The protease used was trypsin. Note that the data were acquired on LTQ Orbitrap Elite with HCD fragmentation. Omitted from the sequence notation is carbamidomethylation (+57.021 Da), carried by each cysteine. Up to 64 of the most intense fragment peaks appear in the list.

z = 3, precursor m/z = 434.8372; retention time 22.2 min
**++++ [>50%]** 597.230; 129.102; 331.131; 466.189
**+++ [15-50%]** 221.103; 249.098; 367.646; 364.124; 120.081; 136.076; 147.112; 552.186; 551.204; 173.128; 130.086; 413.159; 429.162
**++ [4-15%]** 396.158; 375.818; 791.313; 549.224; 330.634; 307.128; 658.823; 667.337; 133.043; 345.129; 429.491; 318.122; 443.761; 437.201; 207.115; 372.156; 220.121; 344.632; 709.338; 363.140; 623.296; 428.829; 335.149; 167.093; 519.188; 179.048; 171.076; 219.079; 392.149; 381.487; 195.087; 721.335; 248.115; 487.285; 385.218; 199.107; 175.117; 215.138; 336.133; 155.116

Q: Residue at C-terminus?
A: Cysteine [C].

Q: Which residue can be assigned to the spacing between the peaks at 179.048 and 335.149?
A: The gap amounts to 156.101; the matching residue is arginine (R) at residue mass 156.101.

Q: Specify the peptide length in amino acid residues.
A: 10 residues in total.

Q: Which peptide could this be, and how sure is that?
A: QHDMGHMMRC - firm, 99%

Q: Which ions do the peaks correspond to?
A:
597.230: y4
466.189: y3
249.098: b2-NH3
367.646: y5++
364.124: b3-NH3
552.186: b5-NH3
551.204: b5-H2O
429.162: parent-NH3+++
396.158: y6++
791.313: y6
133.043: imm. C(cam)
345.129: b6-NH3++
318.122: y2-NH3
344.632: b6-H2O++
363.140: b3-H2O
428.829: parent-H2O+++
335.149: y2
167.093: internal-GH-CO
519.188: y8++
179.048: y1
392.149: y9+++
195.087: internal-GH
248.115: b2-H2O